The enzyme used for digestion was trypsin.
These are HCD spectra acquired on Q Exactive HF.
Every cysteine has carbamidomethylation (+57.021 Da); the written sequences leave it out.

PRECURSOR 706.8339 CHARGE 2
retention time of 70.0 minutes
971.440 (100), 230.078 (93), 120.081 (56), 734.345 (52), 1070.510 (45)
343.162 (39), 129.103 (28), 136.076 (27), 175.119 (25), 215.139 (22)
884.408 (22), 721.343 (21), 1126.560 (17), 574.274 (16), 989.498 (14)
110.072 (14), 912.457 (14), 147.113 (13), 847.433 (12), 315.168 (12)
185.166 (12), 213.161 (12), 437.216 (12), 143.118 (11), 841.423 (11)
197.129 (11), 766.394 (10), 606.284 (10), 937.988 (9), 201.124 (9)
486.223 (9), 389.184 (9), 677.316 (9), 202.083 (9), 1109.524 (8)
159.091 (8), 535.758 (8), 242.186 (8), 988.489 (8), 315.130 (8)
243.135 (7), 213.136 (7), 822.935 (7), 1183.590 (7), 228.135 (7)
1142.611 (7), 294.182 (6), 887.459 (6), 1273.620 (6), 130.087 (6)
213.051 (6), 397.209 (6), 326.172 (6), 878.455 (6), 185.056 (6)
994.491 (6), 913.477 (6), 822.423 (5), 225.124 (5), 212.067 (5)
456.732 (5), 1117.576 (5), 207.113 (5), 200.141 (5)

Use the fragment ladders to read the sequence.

The precursor m/z of 706.8339 at charge 2+ translates to a neutral mass of 1411.653 Da.

y series, C-terminal end first, starting from the mass of water plus a proton (19.018):
y1 175.119: +156.101 = R
y3 437.216: +262.097 = maybe D + F, or M + M; order not shown
y4 574.274: +137.058 = H
y5 721.343: +147.069 = F
y6 884.408: +163.065 = Y
y7 971.440: +87.032 = S
y8 1070.510: +99.070 = V
y9 1183.590: +113.080 = L/I
Remainder from the last y ion to MH+: 229.07 = maybe D + N; order not shown

b fragments, read from the N-terminus, starting with one proton (1.007):
b2 230.078: +229.071 = maybe D + N; order not shown
b3 343.162: +113.084 = L/I

Sequence with mass gaps: <229.071>LVSYFH<262.097>R. Read L as L or I.

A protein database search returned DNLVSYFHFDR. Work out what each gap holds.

- DN: calculated 229.070, observed 229.071
- FD: calculated 262.095, observed 262.097
Its calculated mass is 1411.652 Da, and the precursor gives 1411.653.

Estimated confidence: 99%
Fragment annotation: {"y7+": 971.44, "b2+": 230.08, "imm. F": 120.08, "y8+": 1070.51, "b3+": 343.16, "imm. Y": 136.08, "y1+": 175.12, "y6+": 884.41, "y5+": 721.34, "y4+": 574.27, "imm. H": 110.07, "a3+": 315.17, "internal LV-CO": 185.17, "internal LV": 213.16, "y3+": 437.22, "y7++": 486.22, "a2+": 202.08, "y8++": 535.76, "y9+": 1183.59, "internal NL": 228.14, "b2-NH3+": 213.05, "b2-H2O+": 212.07, "internal NL-CO": 200.14}